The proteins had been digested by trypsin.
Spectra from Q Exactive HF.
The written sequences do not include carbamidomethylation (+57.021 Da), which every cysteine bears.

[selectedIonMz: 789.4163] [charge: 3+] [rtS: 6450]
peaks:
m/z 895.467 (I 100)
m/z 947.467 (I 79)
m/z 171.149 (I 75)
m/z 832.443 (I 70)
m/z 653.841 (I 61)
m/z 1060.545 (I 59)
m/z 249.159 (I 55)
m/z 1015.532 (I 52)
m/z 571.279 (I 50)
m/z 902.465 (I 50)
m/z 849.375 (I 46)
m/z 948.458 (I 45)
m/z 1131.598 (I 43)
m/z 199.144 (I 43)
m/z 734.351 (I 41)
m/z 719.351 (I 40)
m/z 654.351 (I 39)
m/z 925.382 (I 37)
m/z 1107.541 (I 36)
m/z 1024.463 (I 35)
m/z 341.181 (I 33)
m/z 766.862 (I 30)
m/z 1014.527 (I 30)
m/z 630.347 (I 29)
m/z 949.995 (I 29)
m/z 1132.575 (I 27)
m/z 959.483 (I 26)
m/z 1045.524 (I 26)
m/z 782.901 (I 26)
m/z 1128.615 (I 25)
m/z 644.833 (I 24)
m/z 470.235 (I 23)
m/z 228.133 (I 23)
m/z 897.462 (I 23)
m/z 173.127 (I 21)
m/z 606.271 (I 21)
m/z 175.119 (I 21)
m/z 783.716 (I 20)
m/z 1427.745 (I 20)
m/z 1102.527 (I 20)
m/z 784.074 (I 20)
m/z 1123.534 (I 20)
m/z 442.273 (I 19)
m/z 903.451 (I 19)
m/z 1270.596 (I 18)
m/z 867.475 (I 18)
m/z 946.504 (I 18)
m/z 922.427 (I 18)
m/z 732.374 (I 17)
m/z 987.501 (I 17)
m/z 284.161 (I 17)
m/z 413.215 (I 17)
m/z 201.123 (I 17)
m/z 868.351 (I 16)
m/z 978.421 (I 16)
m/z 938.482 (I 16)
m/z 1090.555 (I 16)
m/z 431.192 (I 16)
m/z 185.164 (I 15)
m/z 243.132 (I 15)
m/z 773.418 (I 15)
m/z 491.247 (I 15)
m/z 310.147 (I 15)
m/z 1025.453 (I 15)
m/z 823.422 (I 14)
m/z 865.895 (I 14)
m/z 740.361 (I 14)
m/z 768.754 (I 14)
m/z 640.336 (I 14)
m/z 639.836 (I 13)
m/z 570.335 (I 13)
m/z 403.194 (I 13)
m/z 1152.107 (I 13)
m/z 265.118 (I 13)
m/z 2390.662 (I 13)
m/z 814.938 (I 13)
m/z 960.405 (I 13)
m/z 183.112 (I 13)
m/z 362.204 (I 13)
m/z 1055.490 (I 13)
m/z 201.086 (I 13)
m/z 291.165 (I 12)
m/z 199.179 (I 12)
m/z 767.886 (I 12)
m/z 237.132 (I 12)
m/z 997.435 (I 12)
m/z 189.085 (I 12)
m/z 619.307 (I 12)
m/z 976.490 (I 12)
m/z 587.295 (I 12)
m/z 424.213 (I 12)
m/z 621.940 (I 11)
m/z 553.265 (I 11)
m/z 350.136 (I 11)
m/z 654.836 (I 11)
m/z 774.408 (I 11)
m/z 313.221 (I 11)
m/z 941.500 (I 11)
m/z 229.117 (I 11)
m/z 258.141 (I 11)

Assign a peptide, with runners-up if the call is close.
YISDRFLPDKAIDLIDEAGSK [near certain]

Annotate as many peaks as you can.
249.159 = a_2, 291.165 = y_3, 313.221 = internal-KAI, 341.181 = internal-PDK, 362.204 = y_4, 491.247 = y_5, 606.271 = y_6, 630.347 = y_12²⁺, 644.833 = b_11-H2O²⁺, 653.841 = b_11²⁺, 719.351 = y_7, 767.886 = b_13²⁺, 832.443 = y_8, 867.475 = a_7, 895.467 = b_7, 938.482 = b_16²⁺, 947.467 = y_9, 1045.524 = y_19²⁺, 1060.545 = y_10, 1107.541 = b_9, 1131.598 = y_11

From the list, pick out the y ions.
y3, y4, y5, y6, y7, y8, y9, y10, y11, y12 and y19.

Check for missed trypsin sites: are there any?
2, namely after R5 and K10.

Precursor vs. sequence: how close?
m/z calculated: 789.4128. Resulting error: +4.4 ppm.

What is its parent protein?
ClpC (BATR1942_19040, A0ABN3ZFB9), residues 381 to 401.